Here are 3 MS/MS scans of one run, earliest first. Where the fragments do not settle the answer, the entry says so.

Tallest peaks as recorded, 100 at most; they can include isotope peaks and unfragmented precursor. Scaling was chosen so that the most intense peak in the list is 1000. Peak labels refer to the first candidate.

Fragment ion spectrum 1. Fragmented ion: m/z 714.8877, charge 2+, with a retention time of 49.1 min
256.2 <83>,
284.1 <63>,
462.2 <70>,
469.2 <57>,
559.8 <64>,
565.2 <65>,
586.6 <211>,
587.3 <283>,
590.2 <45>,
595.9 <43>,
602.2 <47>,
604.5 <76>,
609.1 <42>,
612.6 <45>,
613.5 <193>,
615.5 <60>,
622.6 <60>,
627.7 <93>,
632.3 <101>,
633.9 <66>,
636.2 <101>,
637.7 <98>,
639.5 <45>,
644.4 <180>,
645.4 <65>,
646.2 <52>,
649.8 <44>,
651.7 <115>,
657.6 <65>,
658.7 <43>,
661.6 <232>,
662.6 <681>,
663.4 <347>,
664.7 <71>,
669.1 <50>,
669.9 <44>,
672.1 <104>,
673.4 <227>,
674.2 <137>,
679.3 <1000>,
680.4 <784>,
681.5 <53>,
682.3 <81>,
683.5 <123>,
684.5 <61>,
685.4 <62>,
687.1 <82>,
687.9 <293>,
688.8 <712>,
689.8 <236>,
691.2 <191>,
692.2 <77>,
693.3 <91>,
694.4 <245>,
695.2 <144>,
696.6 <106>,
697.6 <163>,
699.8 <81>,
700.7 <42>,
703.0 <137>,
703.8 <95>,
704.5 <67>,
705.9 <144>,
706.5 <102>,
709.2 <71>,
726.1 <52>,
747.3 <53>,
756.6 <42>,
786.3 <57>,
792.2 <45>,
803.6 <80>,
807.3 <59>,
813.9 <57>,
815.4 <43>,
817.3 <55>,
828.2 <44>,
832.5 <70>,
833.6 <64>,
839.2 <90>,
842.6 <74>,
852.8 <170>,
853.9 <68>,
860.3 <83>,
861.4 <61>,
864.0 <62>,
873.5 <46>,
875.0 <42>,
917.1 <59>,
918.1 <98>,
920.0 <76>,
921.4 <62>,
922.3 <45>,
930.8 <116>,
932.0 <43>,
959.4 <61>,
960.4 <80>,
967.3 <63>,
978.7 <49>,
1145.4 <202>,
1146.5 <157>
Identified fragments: [(462.2, "y4"), (832.5, "y7"), (960.4, "y8"), (1145.4, "y10"), (284.1, "b2"), (469.2, "b4"), (685.4, "y6-H2O"), (815.4, "y7-NH3"), (256.2, "a2"), (705.9, "precursor-H2O^2"), (1146.5, "y10 13C")]
Putative peptide: [+57.0215]-ILNAQELQSEVK
Assignment confidence: speculative, 35%

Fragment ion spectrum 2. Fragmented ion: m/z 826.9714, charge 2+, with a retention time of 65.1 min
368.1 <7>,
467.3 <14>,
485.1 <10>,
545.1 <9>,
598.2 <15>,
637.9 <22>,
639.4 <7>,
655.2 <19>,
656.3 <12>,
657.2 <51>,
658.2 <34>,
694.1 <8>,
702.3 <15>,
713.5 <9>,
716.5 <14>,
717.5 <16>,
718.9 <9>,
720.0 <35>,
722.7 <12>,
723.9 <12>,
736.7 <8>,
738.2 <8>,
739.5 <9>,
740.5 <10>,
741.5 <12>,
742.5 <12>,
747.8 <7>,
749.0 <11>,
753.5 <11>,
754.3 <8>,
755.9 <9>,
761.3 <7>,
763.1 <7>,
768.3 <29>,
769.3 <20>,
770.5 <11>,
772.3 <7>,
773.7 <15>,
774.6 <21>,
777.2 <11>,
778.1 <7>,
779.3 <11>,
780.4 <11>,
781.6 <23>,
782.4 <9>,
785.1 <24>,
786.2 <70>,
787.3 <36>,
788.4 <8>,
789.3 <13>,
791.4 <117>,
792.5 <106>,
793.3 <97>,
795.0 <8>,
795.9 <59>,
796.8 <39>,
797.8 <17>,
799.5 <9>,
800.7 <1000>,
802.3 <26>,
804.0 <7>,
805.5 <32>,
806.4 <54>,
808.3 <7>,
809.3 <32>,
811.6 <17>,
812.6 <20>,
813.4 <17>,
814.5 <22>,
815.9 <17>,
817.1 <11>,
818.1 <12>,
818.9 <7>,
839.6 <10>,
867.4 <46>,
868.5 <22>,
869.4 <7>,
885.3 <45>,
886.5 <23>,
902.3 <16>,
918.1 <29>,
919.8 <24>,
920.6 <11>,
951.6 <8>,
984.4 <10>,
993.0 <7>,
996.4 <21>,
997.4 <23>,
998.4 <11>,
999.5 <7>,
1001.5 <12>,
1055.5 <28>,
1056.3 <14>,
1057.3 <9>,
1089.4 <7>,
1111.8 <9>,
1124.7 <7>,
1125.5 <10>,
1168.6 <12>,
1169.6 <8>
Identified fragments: [(657.2, "y6"), (786.2, "y7"), (885.3, "y8"), (1055.5, "y10"), (996.4, "b9"), (787.3, "y7 13C"), (886.5, "y8 13C"), (1056.3, "y10 13C")]
Putative peptide: [+57.0215]-VQTVLGLVEPSQLGR
Assignment confidence: tentative, 40%

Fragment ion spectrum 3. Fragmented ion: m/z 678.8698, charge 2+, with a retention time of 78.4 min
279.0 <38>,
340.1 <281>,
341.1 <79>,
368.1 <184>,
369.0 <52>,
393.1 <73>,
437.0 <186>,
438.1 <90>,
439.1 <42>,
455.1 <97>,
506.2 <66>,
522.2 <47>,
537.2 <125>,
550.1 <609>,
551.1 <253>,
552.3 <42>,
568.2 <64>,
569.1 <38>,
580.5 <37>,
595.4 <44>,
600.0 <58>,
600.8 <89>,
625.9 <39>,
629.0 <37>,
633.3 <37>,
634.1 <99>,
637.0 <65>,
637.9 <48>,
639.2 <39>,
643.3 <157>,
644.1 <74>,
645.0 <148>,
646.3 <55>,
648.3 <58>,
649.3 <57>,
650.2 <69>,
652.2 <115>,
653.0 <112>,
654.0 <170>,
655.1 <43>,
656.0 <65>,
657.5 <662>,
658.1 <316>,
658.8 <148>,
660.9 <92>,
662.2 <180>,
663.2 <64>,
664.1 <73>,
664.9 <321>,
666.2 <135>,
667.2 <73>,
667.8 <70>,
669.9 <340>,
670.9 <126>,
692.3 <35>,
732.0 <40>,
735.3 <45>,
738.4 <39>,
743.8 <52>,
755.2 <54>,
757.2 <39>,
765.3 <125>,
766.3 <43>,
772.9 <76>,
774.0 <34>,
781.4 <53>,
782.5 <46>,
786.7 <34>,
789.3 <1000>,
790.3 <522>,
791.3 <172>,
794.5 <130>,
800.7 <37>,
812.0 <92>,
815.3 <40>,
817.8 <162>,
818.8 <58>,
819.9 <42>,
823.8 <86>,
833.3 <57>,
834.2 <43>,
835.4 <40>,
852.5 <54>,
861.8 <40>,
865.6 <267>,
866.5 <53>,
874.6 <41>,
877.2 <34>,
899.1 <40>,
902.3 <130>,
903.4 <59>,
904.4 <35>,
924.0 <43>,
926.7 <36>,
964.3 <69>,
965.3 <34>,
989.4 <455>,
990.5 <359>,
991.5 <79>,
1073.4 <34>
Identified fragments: [(393.1, "y3"), (506.2, "y4"), (692.3, "y6"), (789.3, "y7"), (902.3, "y8"), (989.4, "y9"), (368.1, "b2"), (455.1, "b3"), (568.2, "b4"), (964.3, "b8"), (437.0, "b3-H2O"), (550.1, "b4-H2O"), (833.3, "b7-H2O"), (340.1, "a2"), (669.9, "precursor-H2O^2"), (369.0, "b2 13C"), (551.1, "b4-H2O 13C"), (790.3, "y7 13C"), (903.4, "y8 13C"), (965.3, "b8 13C"), (990.5, "y9 13C")]
Putative peptide: [+57.0215]-YFSLPSVIFAR
Assignment confidence: fair, 75%

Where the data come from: Experimental condition: material: liver. The digestion used trypsin. Which fragmentation method? CID. The fragment scans are low resolution (about ±0.5 m/z).